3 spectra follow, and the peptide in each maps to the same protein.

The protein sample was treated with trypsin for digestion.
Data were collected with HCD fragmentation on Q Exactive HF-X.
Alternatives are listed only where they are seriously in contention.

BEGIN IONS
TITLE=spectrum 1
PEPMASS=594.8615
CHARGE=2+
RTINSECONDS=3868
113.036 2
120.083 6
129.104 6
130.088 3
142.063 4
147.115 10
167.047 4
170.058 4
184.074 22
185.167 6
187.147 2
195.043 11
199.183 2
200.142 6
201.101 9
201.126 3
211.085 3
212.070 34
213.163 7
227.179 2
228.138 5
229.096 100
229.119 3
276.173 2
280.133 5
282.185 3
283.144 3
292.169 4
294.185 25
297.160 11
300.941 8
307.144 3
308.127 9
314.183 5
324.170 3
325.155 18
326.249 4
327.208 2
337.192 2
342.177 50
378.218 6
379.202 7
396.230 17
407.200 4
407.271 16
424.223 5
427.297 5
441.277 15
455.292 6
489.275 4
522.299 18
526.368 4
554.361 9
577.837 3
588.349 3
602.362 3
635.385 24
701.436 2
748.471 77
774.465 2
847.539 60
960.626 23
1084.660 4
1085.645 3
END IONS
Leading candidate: NNLVLLDIFK
Match confidence: 0.99
Other contenders: nothing close
Assignments: 147.115 y1; 294.185 y2; 407.271 y3; 522.299 y4; 635.385 y5; 748.471 y6; 847.539 y7; 960.626 y8; 229.096 b2; 129.104 y1-H2O; 130.088 y1-NH3; 276.173 y2-H2O; 211.085 b2-H2O; 212.070 b2-NH3; 324.170 b3-H2O; 325.155 b3-NH3; 424.223 b4-NH3; 201.101 a2; 314.183 a3; 185.167 internal-LV-CO; 199.183 internal-LL-CO; 200.142 internal-NL-CO; 213.163 internal-LV; 227.179 internal-LL; 228.138 internal-NL; 326.249 internal-LVL; 327.208 internal-NLV; 441.277 internal-VLLD; 455.292 internal-LLDI; 489.275 internal-LDIF; 120.083 Imm-F

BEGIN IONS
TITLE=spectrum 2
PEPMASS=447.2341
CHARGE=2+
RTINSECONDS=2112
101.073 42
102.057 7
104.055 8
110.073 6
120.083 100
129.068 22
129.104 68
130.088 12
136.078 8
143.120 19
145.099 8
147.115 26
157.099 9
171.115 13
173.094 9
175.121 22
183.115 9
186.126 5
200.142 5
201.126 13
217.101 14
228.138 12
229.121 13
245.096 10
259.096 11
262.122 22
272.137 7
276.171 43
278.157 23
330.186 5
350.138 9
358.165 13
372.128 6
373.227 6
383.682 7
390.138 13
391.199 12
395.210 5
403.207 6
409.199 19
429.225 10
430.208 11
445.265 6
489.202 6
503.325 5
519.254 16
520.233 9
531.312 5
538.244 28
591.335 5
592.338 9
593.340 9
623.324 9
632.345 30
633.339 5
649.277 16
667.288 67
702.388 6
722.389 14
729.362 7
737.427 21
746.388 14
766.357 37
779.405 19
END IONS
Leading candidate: FNLQDTR
Match confidence: 0.99
Other contenders: nothing close
Assignments: 175.121 y1; 276.171 y2; 391.199 y3; 519.254 y4; 632.345 y5; 746.388 y6; 262.122 b2; 729.362 y6-NH3; 245.096 b2-NH3; 101.073 Imm-Q; 120.083 Imm-F
Another precursor seems to contribute: GAVEEMMK, charge 2, m/z 447.71; its peaks: 129.068 b2; 147.115 y1; 228.138 b3; 278.157 y2; 409.199 y3; 538.244 y4; 667.288 y5; 766.357 y6

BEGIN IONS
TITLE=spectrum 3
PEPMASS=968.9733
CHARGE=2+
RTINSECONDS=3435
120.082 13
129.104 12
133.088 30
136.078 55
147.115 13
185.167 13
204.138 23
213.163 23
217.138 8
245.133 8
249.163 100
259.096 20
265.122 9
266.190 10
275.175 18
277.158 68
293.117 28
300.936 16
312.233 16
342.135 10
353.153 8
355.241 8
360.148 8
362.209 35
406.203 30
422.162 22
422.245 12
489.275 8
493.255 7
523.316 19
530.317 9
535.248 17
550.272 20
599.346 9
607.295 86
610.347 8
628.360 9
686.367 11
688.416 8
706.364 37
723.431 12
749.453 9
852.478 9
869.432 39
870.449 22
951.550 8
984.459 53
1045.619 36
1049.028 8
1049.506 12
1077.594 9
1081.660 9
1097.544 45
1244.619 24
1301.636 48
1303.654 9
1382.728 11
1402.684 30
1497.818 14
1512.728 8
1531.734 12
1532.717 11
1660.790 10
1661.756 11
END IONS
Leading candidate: IYEETGFLDYVGGMSAGK
Match confidence: 0.90
Other contenders: nothing close
Assignments: 147.115 y1; 204.138 y2; 275.175 y3; 362.209 y4; 493.255 y5; 550.272 y6; 607.295 y7; 706.364 y8; 869.432 y9; 984.459 y10; 1097.544 y11; 1244.619 y12; 1301.636 y13; 1402.684 y14; 1531.734 y15; 1660.790 y16; 277.158 b2; 406.203 b3; 535.248 b4; 129.104 y1-H2O; 249.163 a2; 259.096 internal-EE; 265.122 internal-YE-CO; 293.117 internal-YE; 342.135 internal-EET-H2O; 360.148 internal-EET; 422.162 internal-YEE; 120.082 Imm-F; 136.078 Imm-Y

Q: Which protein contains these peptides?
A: ATP-dependent helicase/nuclease subunit A (addA, A0AAW8RAB4, Carnobacterium divergens).

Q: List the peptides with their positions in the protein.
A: NNLVLLDIFK (610-619), IYEETGFLDYVGGMSAGK (740-757), FNLQDTR (836-842).

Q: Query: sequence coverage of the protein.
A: Out of 1264 residues, 35; that is 3%.